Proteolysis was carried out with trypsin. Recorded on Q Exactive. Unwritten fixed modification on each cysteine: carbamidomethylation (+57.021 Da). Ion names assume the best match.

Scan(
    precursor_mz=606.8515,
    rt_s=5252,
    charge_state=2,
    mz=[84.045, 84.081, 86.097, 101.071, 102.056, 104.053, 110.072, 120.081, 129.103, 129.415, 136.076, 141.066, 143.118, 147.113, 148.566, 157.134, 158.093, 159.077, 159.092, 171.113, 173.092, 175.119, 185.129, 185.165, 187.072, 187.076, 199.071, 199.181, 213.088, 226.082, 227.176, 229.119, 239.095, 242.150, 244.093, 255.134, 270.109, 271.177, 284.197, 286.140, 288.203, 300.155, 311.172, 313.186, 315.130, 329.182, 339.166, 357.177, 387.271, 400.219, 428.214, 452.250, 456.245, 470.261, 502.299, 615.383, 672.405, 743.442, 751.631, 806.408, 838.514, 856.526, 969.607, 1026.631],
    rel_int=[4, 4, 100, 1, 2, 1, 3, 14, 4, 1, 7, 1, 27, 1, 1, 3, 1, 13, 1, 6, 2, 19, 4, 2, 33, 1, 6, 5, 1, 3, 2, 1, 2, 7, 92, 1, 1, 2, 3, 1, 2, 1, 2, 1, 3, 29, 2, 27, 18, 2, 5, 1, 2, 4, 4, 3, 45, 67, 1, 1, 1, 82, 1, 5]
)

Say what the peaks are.
imm(L/I) (86.097) | b3+ (244.093) | y8+ (856.526) | y7+ (743.442) | y6+ (672.405) | b2+ (187.072) | a4+ (329.182) | int(GI-CO) (143.118) | b4+ (357.177) | y1+ (175.119) | y3+ (387.271) | a2+ (159.077) | int(AGI) (242.150) | int(GI) (171.113) | y10+ (1026.631) | int(II-CO) (199.181) | b5+ (470.261) | y4+ (502.299) | int(IA) (185.129) | y5+ (615.383) | int(GII) (284.197) | int(IA-CO) (157.134) | b3-H2O+ (226.082) | y2+ (288.203) | y2-NH3+ (271.177) | b4-H2O+ (339.166) | int(II) (227.176) | b5-H2O+ (452.250) | int(GLN(+0.98)) (286.140) | y1-NH3+ (158.093) | int(LN(+0.98)) (229.119) | y9+ (969.607)

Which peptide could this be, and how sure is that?
1. DAGIIAGLN(+0.98)VLR	firm

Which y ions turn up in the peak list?
y1, y2, y3, y4, y5, y6, y7, y8, y9 and y10.

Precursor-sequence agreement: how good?
The computed m/z is 606.8510; the error is therefore +0.9 ppm.